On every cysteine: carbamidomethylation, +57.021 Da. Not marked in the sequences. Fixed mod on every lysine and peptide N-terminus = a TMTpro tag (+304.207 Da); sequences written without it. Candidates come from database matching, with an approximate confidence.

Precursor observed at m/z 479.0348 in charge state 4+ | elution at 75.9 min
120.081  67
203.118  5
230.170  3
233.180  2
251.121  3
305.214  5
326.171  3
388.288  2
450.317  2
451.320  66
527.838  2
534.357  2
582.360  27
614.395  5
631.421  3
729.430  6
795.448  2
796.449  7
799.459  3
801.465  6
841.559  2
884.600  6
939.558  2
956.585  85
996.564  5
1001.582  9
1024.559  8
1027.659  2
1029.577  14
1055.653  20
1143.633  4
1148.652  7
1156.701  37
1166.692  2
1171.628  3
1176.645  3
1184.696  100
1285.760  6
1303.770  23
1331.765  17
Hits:
* GLRPLDVEFMK, very strong, 99%
Mods: only the fixed ones
Elemental formula: C75[13C]14H147N17[15N]4O22S
Monoisotopic mass: 1912.1101 Da
Precursor error: -0.0 ppm
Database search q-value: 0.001
Protein match: Septin-4 (Septin4, A0A096MJN4)
Position in protein: 247-257
Protein's organism: Rattus norvegicus
Specificity: one end was not made by the enzyme
Order not shown by the fragments: G1-R3, P4-L5
Peak labels:
120.081  67 [immonium F]
203.118  5 [?]
230.170  3 [?]
233.180  2 [?]
251.121  3 [?]
305.214  5 [intact tag]
326.171  3 [internal-PLD]
388.288  2 [?]
450.317  2 [?]
451.320  66 [y1]
527.838  2 [?]
534.357  2 [?]
582.360  27 [y2]
614.395  5 [b3-NH3]
631.421  3 [b3]
729.430  6 [y3]
795.448  2 [?]
796.449  7 [?]
799.459  3 [?]
801.465  6 [?]
841.559  2 [b5]
884.600  6 [?]
939.558  2 [b6-NH3]
956.585  85 [b6]
996.564  5 [?]
1001.582  9 [?]
1024.559  8 [?]
1027.659  2 [a7]
1029.577  14 [?]
1055.653  20 [b7]
1143.633  4 [?]
1148.652  7 [?]
1156.701  37 [a8]
1166.692  2 [b8-H2O]
1171.628  3 [?]
1176.645  3 [?]
1184.696  100 [b8]
1285.760  6 [?]
1303.770  23 [a9]
1331.765  17 [b9]

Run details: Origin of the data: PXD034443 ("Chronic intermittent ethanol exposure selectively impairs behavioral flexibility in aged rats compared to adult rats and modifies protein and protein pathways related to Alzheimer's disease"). organism=Rattus norvegicus. The sample: material: hippocampus; time: young adult (8 weeks old at start); tmt mix: ethanol gavage and water gavage rats; fraction: 11. Digestion: trypsin. Data acquired on Q Exactive HF.